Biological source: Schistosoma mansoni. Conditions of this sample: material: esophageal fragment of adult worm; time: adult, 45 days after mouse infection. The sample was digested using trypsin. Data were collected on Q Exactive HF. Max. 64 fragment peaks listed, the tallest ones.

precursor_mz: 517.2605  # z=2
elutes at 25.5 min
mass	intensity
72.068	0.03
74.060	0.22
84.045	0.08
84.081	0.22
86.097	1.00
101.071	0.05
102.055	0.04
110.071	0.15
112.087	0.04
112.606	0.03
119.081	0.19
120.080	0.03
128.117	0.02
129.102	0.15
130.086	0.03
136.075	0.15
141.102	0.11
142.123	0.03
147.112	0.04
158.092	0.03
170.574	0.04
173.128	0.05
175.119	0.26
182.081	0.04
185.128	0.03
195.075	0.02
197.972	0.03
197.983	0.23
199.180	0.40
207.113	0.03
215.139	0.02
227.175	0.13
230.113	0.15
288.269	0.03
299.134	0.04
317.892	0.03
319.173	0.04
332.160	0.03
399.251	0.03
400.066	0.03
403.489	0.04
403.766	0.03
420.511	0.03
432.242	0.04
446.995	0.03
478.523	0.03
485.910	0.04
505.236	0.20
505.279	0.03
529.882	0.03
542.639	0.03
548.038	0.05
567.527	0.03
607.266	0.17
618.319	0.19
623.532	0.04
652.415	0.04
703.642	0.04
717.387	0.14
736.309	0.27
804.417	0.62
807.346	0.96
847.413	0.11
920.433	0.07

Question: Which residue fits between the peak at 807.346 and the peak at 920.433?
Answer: Gap 113.087: leucine or isoleucine (L/I), residue mass 113.084.

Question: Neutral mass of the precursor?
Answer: The value is 1032.506 Da, the product of (m/z − 1.00728) and 2.

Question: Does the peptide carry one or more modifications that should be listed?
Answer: No.

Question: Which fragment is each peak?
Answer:
74.060	imm T
84.045	imm E-H2O
86.097	imm L/I
102.055	imm E
112.087	imm R-NH3
158.092	y1-NH3
175.119	y1
185.128	int. LA
199.180	a2
227.175	b2
607.266	y5
736.309	y6
807.346	y7
920.433	y8

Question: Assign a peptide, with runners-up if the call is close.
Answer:
1) ILAETESDR - 98%

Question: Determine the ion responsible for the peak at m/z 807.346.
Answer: m/z 807.346 corresponds to y7, i.e. the last 7 residues (AETESDR), charge 1+.